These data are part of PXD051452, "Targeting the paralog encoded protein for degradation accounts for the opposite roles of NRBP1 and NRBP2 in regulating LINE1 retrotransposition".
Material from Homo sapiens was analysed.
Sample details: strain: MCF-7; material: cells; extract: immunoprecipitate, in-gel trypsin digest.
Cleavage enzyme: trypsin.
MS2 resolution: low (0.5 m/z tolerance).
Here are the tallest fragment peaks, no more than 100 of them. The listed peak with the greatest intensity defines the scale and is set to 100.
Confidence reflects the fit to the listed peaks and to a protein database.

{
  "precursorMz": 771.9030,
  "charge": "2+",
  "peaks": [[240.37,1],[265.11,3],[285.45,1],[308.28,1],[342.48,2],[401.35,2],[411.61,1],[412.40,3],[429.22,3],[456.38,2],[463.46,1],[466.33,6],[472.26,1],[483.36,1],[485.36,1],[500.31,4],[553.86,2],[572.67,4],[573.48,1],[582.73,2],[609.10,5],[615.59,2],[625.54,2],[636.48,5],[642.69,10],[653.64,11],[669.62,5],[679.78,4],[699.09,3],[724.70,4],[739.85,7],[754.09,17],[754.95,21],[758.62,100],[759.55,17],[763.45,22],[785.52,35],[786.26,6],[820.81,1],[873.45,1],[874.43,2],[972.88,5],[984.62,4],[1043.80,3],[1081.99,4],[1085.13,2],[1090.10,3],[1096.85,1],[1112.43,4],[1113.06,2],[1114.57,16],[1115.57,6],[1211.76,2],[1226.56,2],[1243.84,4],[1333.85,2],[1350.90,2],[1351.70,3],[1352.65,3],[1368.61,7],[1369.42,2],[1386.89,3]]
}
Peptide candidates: {"RE(+14.02)EAAVDAQQQKR": 0.80, "REE(+14.02)AAVDAQQQKR": 0.10, "something else": 0.10}
Too few site-determining ions to place the modification firmly.
Protein match: Plectin (PLEC, Q15149) | Taxon: Homo sapiens
Peak annotations, assuming the first: a3 401.35; b3-17 412.40; b3 429.22; b4 500.31; b6-17 653.64; y6 758.62; y6 isotope 759.55; b7 785.52; b9 984.62; y9 1043.80; b10 1112.43; y10 1114.57; y10 isotope 1115.57; y11-17 1226.56; y11 1243.84; b12-17 1351.70; b12-17 isotope 1352.65; y12 1386.89